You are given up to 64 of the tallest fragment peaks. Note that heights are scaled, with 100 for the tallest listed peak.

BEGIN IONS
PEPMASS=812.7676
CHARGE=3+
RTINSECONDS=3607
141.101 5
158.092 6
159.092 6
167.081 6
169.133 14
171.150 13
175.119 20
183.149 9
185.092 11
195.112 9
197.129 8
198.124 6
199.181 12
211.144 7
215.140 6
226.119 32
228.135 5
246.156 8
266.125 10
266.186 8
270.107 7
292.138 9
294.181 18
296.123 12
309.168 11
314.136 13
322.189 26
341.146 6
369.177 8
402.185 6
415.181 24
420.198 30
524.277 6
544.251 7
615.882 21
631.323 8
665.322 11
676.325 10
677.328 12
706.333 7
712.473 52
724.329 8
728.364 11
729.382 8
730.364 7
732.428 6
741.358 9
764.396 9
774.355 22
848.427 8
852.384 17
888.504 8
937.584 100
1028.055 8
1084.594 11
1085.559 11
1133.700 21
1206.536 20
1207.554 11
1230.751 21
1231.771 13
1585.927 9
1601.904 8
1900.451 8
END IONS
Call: [+42.0106]-STTTPGHQPQEPPVPQPILTLR - very likely
Modifications: acetylation on the N-terminus; Matched intensity: 45%; Protein match: N-acetyltransferase p20 (MMYC01_202612, A0A175W9U9); Position in protein: 2-23; Organism: Madurella mycetomatis; Residues whose order the peaks leave open: S1-H7, P9-E11, P13-V14, P15-Q16, P17-L21
Peak identities:
y1-17	158.092
y1	175.119
int PGH	292.138
int PPV	294.181
b3-18	314.136
b4-18	415.181
int PGHQ	420.198
y11^2	615.882
y6	712.473
b7	724.329
b14-18^2	741.358
b8	852.384
y8	937.584
y10	1133.700
b11	1206.536
y11	1230.751

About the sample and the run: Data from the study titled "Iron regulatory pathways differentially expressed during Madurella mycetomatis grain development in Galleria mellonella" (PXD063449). Sample: Madurella mycetomatis. The sample: strain: MM55; material: mycelia; treatment: iron limitation; time: 7 days; medium: iron-deplete yeast nitrogen base with glucose and glutamine, pH 6.5; extract: SDS lysate, FASP tryptic digest. Enzyme used for proteolysis: trypsin. For these measurements the instrument was Q Exactive and fragmentation was done by HCD.